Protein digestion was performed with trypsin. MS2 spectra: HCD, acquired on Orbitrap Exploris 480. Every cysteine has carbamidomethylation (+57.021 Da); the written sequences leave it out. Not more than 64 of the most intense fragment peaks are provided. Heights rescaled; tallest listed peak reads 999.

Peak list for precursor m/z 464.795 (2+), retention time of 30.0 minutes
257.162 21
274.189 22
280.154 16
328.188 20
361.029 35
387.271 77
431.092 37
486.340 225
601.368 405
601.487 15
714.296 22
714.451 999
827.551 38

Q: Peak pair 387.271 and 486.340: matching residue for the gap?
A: The spacing of 99.069 matches valine (V), whose residue mass is 99.068.

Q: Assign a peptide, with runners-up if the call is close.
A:
* TLLDVLVR (very strong, 99%)

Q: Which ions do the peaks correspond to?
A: 257.162 [y2-NH3], 274.189 [y2], 328.188 [internal LDV], 387.271 [y3], 486.340 [y4], 601.368 [y5], 714.451 [y6]

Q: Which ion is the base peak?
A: m/z 714.451 is identified as y6, representing the last 6 residues (LDVLVR), charge 1+.

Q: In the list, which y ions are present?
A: y2, y3, y4, y5 and y6.